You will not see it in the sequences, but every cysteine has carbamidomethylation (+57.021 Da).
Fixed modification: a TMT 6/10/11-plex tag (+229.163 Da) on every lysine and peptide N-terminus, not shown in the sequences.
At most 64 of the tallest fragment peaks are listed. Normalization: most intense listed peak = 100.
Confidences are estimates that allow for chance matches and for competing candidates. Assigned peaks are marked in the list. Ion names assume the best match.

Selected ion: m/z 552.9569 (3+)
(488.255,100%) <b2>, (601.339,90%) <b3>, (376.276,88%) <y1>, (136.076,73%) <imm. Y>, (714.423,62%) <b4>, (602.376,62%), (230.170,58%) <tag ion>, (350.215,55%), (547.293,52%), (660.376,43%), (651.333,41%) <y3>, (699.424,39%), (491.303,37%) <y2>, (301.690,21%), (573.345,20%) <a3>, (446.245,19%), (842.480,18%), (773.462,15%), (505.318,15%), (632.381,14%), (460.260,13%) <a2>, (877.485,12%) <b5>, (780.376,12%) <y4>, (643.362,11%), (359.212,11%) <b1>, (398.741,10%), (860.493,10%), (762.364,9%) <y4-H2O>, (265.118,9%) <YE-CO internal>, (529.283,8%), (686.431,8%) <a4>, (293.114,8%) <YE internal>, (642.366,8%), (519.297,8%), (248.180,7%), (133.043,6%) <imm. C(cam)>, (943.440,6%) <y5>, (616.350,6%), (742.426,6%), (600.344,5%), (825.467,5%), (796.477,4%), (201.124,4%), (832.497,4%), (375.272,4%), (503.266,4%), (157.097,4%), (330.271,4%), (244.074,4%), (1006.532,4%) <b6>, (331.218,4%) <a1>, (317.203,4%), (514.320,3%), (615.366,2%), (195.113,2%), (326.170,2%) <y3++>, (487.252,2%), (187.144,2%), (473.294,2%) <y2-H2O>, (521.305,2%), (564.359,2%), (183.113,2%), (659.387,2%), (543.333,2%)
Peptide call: EEIIYECDK [0.99]
Calculated monoisotopic mass: 1655.8482 Da | Precursor error: +0.4 ppm | Explained intensity: 58% | Bonds covered: 8 of 8 | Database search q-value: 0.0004 | From protein: C4b-binding protein alpha chain (C4BPA, P04003) | Protein positions: 448-456 | Precursor neutral mass: 1655.849 Da | Order taken from the database: none

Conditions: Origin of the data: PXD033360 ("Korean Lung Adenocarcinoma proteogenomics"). Sample from Homo sapiens. Sample details: material: lung tissue; clinical group: never-smoker lung adenocarcinoma without EGFR or ALK alteration; extract: tryptic peptides, high-pH reversed-phase fraction, global proteome; fraction: 13. Proteins were subjected to digestion with trypsin. Mass spectrometer Q Exactive, fragmentation HCD.